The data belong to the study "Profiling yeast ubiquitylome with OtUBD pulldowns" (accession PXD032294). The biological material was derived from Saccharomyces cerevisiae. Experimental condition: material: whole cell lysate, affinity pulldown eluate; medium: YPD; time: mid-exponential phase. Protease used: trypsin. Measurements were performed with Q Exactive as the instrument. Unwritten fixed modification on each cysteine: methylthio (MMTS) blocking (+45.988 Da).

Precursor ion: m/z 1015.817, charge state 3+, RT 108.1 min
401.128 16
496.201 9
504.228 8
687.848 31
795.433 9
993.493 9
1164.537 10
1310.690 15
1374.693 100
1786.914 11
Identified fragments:
m/z 1164.537: y(9)
m/z 1374.693: y(11) +PI
m/z 687.848: y(11)++
m/z 1786.914: y(15)
m/z 1310.690: y(11)-CH4SO
m/z 401.128: b(4)-H2O
Top candidate: ESDSLESEPSPTPTTIPIQINM[Oxidation]EEEKK [60%] / something unlisted [40%]
Precursor neutral mass: 3044.429 Da